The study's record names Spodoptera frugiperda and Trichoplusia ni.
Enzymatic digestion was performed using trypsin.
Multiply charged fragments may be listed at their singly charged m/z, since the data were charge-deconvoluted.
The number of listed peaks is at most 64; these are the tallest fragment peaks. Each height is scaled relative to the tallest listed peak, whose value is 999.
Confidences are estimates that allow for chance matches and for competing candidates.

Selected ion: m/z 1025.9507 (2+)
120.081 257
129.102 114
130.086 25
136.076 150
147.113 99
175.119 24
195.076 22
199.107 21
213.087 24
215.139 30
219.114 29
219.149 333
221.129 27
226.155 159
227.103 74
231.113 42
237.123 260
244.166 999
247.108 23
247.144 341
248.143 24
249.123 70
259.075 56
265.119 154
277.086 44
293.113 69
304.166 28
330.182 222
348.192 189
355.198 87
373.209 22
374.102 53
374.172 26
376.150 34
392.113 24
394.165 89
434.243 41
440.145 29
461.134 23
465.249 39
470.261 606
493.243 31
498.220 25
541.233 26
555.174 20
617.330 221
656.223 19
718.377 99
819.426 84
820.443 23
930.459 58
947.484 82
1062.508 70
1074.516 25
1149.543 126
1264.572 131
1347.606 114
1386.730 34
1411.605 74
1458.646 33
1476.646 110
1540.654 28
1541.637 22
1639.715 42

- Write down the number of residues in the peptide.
  The peptide has 17 residues.

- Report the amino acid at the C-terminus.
  Lysine [K].

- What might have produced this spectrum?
  - VYTYEMDSDQTTFPEPK: confident, 99%

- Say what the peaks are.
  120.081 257 imm. F
129.102 114 y1-H2O
130.086 25 y1-NH3
136.076 150 imm. Y
147.113 99 y1
175.119 24 unknown
195.076 22 unknown
199.107 21 int PE-CO
213.087 24 unknown
215.139 30 unknown
219.114 29 unknown
219.149 333 unknown
221.129 27 int TF-CO
226.155 159 y2-H2O
227.103 74 int PE
231.113 42 int TF-H2O
237.123 260 int YT-CO
244.166 999 y2
247.108 23 int YT-H2O
247.144 341 unknown
248.143 24 unknown
249.123 70 int TF
259.075 56 unknown
265.119 154 int YT
277.086 44 unknown
293.113 69 int YE
304.166 28 unknown
330.182 222 unknown
348.192 189 unknown
355.198 87 y3-H2O
373.209 22 y3
374.102 53 unknown
374.172 26 int FPE
376.150 34 unknown
392.113 24 unknown
394.165 89 unknown
434.243 41 unknown
440.145 29 unknown
461.134 23 unknown
465.249 39 unknown
470.261 606 y4
493.243 31 unknown
498.220 25 unknown
541.233 26 unknown
555.174 20 unknown
617.330 221 y5
656.223 19 unknown
718.377 99 y6
819.426 84 y7
820.443 23 unknown
930.459 58 y8-NH3
947.484 82 y8
1062.508 70 y9
1074.516 25 unknown
1149.543 126 y10
1264.572 131 y11
1347.606 114 unknown
1386.730 34 unknown
1411.605 74 unknown
1458.646 33 unknown
1476.646 110 unknown
1540.654 28 unknown
1541.637 22 unknown
1639.715 42 unknown

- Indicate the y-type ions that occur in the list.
  y1, y2, y3, y4, y5, y6, y7, y8, y9, y10 and y11.